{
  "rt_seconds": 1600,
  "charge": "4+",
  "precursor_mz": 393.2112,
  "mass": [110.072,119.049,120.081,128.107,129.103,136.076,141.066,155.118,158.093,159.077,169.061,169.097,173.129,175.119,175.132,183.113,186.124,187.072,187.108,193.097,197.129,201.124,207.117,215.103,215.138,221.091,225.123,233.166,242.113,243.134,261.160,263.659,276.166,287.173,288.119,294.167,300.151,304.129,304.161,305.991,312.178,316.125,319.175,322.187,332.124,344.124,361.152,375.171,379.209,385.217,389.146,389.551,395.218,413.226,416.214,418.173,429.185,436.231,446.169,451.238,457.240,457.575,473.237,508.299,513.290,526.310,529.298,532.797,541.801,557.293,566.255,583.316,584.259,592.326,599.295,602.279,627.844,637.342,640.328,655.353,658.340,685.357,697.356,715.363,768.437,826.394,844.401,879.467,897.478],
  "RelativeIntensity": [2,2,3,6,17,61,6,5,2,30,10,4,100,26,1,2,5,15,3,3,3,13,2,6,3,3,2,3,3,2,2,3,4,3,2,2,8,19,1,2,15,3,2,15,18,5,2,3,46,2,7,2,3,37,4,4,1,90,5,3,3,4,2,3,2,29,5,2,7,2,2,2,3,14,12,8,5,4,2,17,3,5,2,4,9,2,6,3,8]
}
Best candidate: TVDATGKEIELTHR (0.99)
Modified residues: none | Chemical formula: C66H112N20O24 | Calculated mass: 1568.8158 Da | Mass error: -0.1 ppm | Backbone bonds with an ion: 12 of 13 | Protein: U4/U6 small nuclear ribonucleoprotein Prp3 (PRPF3, O43395) | Taxon: Homo sapiens | Observed mass: 1568.816 Da | Residues whose order the peaks leave open: T1-V2
Fragment assignments:
110.072 imm. H
158.093 y1-NH3+
173.129 a2+
175.119 y1+
183.113 b2-H2O+
201.124 b2+
207.117 y3++
263.659 y4++
287.173 int(TGK)
288.119 int(DAT)
294.167 y2-H2O+
312.178 y2+
319.175 y5-H2O++
395.218 y10+++
413.226 y3+
416.214 int(TGKE)
457.240 y12+++
457.575 y12+++ iso1
508.299 y4-H2O+
513.290 y8++
526.310 y4+
532.797 y9-H2O++
541.801 y9++
583.316 y10-H2O++
592.326 y10++
627.844 y11++
637.342 y5-H2O+
655.353 y5+
685.357 y12++
768.437 y6+
879.467 y7-H2O+
897.478 y7+

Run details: Species: Homo sapiens. The proteins underwent trypsin digestion. Fragmentation technique: HCD.